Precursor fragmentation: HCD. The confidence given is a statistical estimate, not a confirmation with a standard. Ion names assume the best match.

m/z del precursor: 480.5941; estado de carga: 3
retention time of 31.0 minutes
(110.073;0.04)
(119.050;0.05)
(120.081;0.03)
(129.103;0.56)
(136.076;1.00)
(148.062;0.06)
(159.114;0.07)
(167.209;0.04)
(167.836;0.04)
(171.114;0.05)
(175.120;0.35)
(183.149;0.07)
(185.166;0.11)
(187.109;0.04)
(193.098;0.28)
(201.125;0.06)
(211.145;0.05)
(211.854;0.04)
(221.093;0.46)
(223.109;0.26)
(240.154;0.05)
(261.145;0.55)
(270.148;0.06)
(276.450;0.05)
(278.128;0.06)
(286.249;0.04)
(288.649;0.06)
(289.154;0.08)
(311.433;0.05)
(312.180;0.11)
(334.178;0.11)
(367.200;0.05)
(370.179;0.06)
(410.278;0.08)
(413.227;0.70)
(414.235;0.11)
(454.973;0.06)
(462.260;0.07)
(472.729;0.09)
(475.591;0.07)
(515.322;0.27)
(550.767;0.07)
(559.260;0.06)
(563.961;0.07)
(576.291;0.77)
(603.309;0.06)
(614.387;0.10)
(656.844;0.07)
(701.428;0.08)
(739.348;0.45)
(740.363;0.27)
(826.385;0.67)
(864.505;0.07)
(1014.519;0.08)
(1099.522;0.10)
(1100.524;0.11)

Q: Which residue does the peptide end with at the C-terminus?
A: The residue is arginine (R).

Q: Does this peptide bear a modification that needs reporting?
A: No, there is none to report.

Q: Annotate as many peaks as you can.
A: y(1) +R = 175.12, y(2) +H = 312.18, y(3) +T = 413.23, y(4) +Y = 576.29, y(4)++ = 288.65, y(5) +Y = 739.35, y(5)++ = 370.18, y(6) +S = 826.39, y(9) +SSV = 1099.52, b(5) = 515.32, b(6) +V = 614.39, b(7) +S = 701.43, y(4)-NH3 = 559.26, b(2)-NH3 = 211.15, b(4)-H2O = 410.28, internal SV-CO = 159.11, internal SV = 187.11, internal IS = 201.13, H immonium = 110.07, Y immonium = 136.08, y(9) isotope = 1100.52

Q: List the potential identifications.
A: KVISSVSYYTHR (prob. 99%)

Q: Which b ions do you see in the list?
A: b5, b6 and b7.

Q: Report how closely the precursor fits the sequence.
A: Computed m/z 480.5929, giving +2.5 ppm error.